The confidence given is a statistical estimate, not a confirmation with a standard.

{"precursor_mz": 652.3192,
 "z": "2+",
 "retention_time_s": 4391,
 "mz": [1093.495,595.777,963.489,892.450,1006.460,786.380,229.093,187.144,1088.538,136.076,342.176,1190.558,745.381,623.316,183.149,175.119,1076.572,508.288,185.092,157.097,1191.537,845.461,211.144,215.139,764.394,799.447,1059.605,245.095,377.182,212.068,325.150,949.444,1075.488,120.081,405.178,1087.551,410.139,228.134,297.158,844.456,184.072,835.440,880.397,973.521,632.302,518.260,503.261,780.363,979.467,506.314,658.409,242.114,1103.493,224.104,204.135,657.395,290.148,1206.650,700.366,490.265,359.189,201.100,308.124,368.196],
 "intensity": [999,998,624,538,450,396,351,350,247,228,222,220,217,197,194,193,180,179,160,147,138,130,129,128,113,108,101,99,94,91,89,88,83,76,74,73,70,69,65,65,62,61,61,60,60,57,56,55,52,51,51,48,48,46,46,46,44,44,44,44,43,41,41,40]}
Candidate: LPSGYYDFSVR
Match probability: 0.99
Modified residues: none
Precursor error: -0.5 ppm
Intensity explained: 50%
Bonds covered: 8 of 10
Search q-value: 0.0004
Neutral mass: 1302.624 Da
Ions assigned:
175.119  y1 +R
508.288  y4 +FSV
623.316  y5 +D
786.380  y6 +Y
949.444  y7 +Y
1006.460  y8 +G
1093.495  y9 +S
1190.558  y10 +P
595.777  y10²⁺
211.144  b2 +LP
518.260  b5 +SGY
1075.488  y9-H2O
183.149  a2
490.265  a5
157.097  internal PS-CO
185.092  internal PS
224.104  internal PSG-H2O
242.114  internal PSG
308.124  internal SGY
405.178  internal PSGY
120.081  Imm-F
136.076  Imm-Y

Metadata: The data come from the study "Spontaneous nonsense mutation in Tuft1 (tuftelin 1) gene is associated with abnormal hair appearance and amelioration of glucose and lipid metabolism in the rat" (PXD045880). Taxon: Rattus norvegicus. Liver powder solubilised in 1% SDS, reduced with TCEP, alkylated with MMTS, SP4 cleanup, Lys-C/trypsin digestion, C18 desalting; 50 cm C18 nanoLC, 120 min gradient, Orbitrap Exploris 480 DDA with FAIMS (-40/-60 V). enzyme=trypsin. Mass spectrometer: Orbitrap Exploris 480. Fragmentation method: HCD.